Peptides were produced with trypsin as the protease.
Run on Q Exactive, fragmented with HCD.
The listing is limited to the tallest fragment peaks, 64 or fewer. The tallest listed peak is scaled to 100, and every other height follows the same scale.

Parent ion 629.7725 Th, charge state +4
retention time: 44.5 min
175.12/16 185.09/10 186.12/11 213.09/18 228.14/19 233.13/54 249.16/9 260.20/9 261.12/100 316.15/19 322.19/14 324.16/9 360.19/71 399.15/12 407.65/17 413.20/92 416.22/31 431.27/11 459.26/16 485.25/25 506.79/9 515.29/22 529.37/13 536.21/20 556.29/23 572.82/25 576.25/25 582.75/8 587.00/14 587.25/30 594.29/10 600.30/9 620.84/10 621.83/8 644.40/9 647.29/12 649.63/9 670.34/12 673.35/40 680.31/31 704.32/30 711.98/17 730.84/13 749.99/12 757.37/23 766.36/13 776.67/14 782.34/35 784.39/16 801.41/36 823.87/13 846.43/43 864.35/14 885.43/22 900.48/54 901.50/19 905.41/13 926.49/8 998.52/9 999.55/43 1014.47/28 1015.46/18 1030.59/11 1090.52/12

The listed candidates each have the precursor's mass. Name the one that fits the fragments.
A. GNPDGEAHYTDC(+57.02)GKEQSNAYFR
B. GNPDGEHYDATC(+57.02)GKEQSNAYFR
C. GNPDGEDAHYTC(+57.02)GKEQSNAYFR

GNPDGEHYDATC(+57.02)GKEQSNAYFR, candidate B. Matched b and y ions per candidate: 14 for A, 18 for B and 15 for C.

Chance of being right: 99%
Explained peaks: {"175.12": "y1", "322.19": "y2", "485.25": "y3", "556.29": "y4", "670.34": "y5", "757.37": "y6", "885.43": "y7", "1014.47": "y8", "600.30": "y10++", "680.31": "y11++", "730.84": "y12++", "766.36": "y13++", "823.87": "y14++", "905.41": "y15++", "649.63": "y16+++", "749.99": "y19+++", "782.34": "y20+++", "587.00": "y20++++", "587.25": "b16+++", "399.15": "internal PDGE", "536.21": "internal PDGEH"}
Probable co-eluting peptide: PYVVQGTPEAAK, charge 2, m/z 630.34; its peaks: b2 261.12, b3 360.19, b4 459.26, y5 515.29, y7 673.35, y8 801.41, y9 900.48, y10 999.55